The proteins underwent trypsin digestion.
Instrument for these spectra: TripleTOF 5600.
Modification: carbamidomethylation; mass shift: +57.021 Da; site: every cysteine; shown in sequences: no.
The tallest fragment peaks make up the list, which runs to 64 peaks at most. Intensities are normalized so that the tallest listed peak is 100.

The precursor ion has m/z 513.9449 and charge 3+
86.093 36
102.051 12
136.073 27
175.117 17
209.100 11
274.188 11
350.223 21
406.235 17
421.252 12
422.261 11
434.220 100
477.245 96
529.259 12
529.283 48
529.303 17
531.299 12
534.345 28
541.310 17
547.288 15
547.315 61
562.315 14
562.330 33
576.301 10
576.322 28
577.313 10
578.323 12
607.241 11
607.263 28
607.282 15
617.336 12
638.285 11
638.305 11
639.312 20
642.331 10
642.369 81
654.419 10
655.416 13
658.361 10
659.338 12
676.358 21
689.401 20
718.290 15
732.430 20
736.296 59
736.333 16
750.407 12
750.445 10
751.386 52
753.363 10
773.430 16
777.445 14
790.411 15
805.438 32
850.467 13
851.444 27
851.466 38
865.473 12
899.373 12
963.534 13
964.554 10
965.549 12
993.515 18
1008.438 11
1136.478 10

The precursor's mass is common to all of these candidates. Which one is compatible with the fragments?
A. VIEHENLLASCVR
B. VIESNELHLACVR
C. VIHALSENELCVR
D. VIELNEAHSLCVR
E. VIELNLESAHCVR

C; VIHALSENELCVR. b and y ions matched: 3 for A, 3 for B, 9 for C, 4 for D and 3 for E.

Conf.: very high
Fragment annotation: 175.117 [y1]; 274.188 [y2]; 434.220 [y3]; 547.315 [y4]; 676.358 [y5]; 350.223 [b3]; 421.252 [b4]; 534.345 [b5]; 750.407 [b7]; 993.515 [b9]; 209.100 [y3-NH3^2]